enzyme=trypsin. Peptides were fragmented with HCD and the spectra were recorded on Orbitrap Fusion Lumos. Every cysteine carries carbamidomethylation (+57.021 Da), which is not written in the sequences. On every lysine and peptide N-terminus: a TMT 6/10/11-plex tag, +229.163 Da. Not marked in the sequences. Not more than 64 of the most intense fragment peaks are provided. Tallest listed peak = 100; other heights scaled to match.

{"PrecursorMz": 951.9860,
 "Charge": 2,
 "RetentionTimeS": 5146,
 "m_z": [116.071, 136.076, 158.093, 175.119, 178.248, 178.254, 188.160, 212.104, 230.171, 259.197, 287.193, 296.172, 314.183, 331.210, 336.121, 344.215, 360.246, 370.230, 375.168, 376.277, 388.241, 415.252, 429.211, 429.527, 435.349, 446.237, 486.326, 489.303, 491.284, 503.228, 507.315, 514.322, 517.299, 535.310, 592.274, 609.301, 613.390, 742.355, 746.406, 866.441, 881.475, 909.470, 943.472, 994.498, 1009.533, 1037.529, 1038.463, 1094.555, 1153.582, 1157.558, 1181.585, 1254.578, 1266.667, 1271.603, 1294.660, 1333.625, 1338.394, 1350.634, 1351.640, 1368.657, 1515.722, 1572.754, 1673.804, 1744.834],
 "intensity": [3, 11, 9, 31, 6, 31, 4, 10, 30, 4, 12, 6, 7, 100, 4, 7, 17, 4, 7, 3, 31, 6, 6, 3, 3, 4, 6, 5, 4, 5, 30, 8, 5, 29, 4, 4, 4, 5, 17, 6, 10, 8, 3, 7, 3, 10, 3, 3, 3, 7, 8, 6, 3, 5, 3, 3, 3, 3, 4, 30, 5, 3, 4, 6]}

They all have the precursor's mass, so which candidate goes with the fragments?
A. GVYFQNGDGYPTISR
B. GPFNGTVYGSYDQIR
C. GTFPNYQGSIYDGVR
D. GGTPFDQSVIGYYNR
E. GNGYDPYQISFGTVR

Answer: C (GTFPNYQGSIYDGVR).

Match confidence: 0.99
Assignments: 136.076 [imm Y], 158.093 [y1-NH3], 175.119 [y1], 212.104 [PN internal], 230.171 [cleaved tag], 259.197 [a1], 287.193 [b1], 314.183 [y3-NH3], 331.210 [y3], 336.121 [YDG internal], 360.246 [a2], 370.230 [b2-H2O], 375.168 [PNY internal], 388.241 [b2], 429.211 [y4-NH3], 446.237 [y4], 503.228 [PNYQ internal], 507.315 [a3], 517.299 [b3-H2O], 535.310 [b3], 592.274 [y5-NH3], 609.301 [y5], 746.406 [b5], 866.441 [y8], 881.475 [a6], 909.470 [b6], 943.472 [precursor-NH3²⁺], 994.498 [y9], 1009.533 [a7], 1037.529 [b7], 1094.555 [b8], 1153.582 [a9], 1157.558 [y10], 1181.585 [b9], 1254.578 [y11-NH3], 1266.667 [a10], 1271.603 [y11], 1294.660 [b10], 1351.640 [y12-NH3], 1368.657 [y12], 1515.722 [y13], 1572.754 [b12]